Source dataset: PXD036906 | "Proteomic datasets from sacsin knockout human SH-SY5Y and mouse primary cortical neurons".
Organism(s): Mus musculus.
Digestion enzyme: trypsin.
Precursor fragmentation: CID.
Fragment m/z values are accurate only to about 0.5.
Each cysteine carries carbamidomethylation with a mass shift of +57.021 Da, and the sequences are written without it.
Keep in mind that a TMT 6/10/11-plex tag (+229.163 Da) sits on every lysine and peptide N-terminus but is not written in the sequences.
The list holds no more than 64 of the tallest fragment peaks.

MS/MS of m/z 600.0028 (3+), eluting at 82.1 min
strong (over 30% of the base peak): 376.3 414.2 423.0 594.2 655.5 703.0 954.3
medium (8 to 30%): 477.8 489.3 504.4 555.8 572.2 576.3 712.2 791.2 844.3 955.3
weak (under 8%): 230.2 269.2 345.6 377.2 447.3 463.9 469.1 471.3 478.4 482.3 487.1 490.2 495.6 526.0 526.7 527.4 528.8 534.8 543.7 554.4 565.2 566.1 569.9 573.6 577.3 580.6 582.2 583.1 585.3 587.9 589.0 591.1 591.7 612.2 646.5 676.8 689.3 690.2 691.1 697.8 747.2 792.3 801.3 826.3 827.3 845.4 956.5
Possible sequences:
1. EWFVYPGNSLK [99%]
Modified residues: only the fixed ones; Monoisotopic mass: 1796.9867 Da; Mass error: -0.1 ppm; Explained intensity: 72%; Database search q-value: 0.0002; From protein: Constitutive coactivator of peroxisome proliferator-activated receptor gamma (Fam120b, Q6RI63); Position in protein: 527-537; Species: Mus musculus; Precursor neutral mass: 1796.987 Da; Residues the ladder does not order: E1-V4, P6-N8
Labelled peaks: y_1 +K 376.3, y_2 +L 489.3, y_3 +S 576.3, y_6 +PGN 844.3, y_6^2+ 423.0, y_7^2+ +Y 504.4, b_4 791.2, b_5 +Y 954.3, b_5^2+ 477.8, b_9^2+ 655.5, b_10^2+ +L 712.2, b_10-H2O^2+ 703.0, parent-H2O^3+ 594.2, y_1 isotope 377.2, y_2 isotope 490.2, y_3 isotope 577.3, b_4 isotope 792.3, y_6 isotope 845.4, b_5 isotope 955.3